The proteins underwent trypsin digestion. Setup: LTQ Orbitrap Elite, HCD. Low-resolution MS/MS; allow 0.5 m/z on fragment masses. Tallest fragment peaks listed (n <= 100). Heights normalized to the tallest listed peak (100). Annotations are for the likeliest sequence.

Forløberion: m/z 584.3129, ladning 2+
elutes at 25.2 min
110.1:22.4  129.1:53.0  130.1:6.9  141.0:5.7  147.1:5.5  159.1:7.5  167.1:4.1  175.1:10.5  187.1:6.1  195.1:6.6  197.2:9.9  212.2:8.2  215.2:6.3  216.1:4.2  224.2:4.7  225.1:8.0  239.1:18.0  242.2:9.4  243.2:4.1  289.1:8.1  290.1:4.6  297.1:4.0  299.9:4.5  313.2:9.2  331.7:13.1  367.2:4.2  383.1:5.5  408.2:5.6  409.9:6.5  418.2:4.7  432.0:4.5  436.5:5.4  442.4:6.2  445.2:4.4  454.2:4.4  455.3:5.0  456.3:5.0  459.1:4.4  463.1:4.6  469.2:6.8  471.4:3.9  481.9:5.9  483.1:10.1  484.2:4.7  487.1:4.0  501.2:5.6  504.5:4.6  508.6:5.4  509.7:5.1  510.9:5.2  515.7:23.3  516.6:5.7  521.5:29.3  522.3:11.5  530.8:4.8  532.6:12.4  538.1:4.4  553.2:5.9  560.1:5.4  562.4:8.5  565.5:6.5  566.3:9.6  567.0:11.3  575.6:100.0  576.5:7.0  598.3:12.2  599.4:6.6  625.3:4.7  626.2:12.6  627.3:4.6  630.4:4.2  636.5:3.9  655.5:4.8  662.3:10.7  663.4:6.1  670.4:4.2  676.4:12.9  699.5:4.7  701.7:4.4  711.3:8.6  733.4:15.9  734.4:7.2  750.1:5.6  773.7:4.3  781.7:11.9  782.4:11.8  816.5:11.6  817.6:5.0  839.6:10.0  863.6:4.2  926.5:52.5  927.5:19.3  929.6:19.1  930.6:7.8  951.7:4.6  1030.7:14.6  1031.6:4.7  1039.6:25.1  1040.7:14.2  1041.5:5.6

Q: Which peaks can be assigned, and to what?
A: 175.1 y1 +R | 469.2 y3 +YM | 598.3 y4 +E | 711.3 y5 +L | 839.6 y6 +Q | 926.5 y7 +S | 1039.6 y8 +L | 242.2 b2 +KL | 699.5 b6 | 289.1 y2-NH3 | 224.2 b2-H2O | 575.6 p-H2O^2 | 927.5 y7 M+1 | 1040.7 y8 M+1

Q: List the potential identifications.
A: KLSQLEYMR (prob. 0.99)

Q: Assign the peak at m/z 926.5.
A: The ion observed at m/z 926.5 is y7. It represents the last 7 residues (SQLEYMR), charge 1+.